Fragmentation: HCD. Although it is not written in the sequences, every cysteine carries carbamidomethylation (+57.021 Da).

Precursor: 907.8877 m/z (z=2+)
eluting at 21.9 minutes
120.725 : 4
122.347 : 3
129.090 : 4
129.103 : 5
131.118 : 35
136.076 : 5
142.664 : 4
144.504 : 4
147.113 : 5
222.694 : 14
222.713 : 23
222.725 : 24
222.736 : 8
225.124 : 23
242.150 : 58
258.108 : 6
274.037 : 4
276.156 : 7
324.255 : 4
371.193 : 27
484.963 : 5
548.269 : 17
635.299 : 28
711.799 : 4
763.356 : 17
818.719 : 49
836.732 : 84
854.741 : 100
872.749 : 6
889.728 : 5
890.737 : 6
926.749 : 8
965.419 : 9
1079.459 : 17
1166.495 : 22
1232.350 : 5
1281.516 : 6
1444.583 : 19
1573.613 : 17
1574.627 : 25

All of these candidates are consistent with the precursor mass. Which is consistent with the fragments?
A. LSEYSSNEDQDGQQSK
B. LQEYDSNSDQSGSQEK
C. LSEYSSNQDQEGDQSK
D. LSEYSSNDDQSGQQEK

B, which is LQEYDSNSDQSGSQEK.

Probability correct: 99%
What each peak is: y1 147.113; y2 276.156; y5 548.269; y6 635.299; y7 763.356; y9 965.419; y10 1079.459; y11 1166.495; y12 1281.516; y13 1444.583; y14 1573.613; b2 242.150; b3 371.193; y1-H2O 129.103; b2-NH3 225.124; Y immonium 136.076; y14 13C 1574.627